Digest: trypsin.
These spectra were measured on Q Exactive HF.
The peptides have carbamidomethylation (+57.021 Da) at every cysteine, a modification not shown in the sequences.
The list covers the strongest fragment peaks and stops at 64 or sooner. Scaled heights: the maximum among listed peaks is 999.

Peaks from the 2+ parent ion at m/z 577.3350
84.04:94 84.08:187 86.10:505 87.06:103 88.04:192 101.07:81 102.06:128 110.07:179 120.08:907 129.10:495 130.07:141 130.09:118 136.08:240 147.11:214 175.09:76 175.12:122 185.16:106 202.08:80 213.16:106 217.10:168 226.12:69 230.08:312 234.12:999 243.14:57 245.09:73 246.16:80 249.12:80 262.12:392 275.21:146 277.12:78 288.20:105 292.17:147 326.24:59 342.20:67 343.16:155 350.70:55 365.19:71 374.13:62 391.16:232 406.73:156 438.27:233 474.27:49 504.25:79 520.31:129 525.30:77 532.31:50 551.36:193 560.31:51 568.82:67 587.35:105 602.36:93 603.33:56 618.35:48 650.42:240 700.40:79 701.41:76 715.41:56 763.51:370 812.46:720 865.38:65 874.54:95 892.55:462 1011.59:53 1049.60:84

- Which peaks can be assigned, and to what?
  84.04 imm(E-H2O) | 84.08 imm(K-NH3) | 86.10 imm(L/I) | 87.06 a1 | 102.06 imm(E) | 120.08 imm(F) | 129.10 y1-H2O | 130.09 y1-NH3 | 136.08 imm(Y) | 147.11 y1 | 185.16 LV-CO internal | 213.16 LV internal | 234.12 a2 | 243.14 EL internal | 245.09 b2-NH3 | 249.12 FE-CO internal | 262.12 b2 | 275.21 y2 | 277.12 FE internal | 292.17 YK internal | 326.24 LVL internal | 342.20 ELV internal | 374.13 b3-NH3 | 391.16 b3 | 438.27 y3 | 504.25 b4 | 520.31 y8(2+) | 551.36 y4 | 568.82 prec-NH3(2+) | 650.42 y5 | 763.51 y6 | 874.54 y7-H2O | 892.55 y7

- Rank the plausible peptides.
  NFELVLYKK
Estimated probability: 0.99

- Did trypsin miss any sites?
  missed=1; after K8.

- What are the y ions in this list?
  y1, y2, y3, y4, y5, y6, y7 and y8.

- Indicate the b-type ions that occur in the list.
  b2, b3 and b4.